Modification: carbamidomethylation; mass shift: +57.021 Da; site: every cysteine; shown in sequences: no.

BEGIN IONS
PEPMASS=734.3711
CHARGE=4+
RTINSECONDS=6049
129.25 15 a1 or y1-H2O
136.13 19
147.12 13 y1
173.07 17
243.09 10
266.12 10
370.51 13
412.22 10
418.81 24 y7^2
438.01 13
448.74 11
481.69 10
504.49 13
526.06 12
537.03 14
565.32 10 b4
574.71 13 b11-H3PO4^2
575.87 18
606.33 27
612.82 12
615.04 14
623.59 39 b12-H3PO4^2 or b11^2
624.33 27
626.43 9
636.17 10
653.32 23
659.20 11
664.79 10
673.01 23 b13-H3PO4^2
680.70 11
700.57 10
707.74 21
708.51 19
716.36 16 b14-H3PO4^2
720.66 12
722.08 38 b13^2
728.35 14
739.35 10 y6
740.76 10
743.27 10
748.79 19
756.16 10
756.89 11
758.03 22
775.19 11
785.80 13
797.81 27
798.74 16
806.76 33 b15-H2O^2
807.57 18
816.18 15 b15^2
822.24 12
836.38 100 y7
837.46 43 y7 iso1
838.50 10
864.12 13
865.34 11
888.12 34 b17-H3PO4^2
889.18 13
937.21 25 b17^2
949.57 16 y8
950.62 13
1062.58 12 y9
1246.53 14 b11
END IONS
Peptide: RQS[Phospho]IDHGVGSEPVSTIEIIPSDSFRK
Certainty: 70%
Runners-up: RQSIDHGVGS[Phospho]EPVSTIEIIPSDSFRK 25%
From protein: DNA polymerase delta catalytic subunit (POL3, P15436)
Location: 28-53
Observed mass: 2933.455 Da

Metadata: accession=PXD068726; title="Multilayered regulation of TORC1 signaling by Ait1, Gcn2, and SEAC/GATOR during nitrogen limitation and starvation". The sample derives from Saccharomyces cerevisiae. The protease here was trypsin. MS/MS acquired on Orbitrap Fusion Lumos. Fragment masses are of low resolution, good to about 0.5 m/z.